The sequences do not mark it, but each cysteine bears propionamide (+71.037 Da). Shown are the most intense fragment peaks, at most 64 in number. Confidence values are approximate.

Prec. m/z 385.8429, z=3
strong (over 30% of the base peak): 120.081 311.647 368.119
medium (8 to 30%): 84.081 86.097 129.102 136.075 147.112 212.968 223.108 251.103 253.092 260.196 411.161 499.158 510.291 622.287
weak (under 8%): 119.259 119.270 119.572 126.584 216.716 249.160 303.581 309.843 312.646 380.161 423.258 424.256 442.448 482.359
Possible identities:
1. DHDMFSYIK (0.99)
Mods: none; Calculated mass: 1154.5066 Da; Precursor mass error: +0.2 ppm; Share of listed intensity explained: 67%; Protein: NADH dehydrogenase [ubiquinone] 1 subunit C2 (NDUFC2, Q02827); Species: Bos taurus
Marked peaks: y1+ (147.112), y2+ (260.196), y3+ (423.258), y4+ (510.291), b2+ (253.092), b3+ (368.119), b4+ (499.158), y1-H2O+ (129.102), precursor-NH3+++ (380.161), internal SY-CO (223.108), internal SY (251.103), K-NH3 immonium (84.081), L/I immonium (86.097), F immonium (120.081), Y immonium (136.075)

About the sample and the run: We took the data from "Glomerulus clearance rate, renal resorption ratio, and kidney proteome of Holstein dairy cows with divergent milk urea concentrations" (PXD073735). Derived from Bos taurus. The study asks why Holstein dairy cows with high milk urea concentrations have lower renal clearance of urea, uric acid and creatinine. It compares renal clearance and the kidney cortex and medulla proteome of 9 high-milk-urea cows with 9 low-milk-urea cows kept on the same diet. Sample conditions: strain: German Holstein; material: kidney cortex and medulla; medium: total mixed ration, 15% crude protein. Proteins were proteolysed with trypsin. Note that the instrument was Q Exactive HF.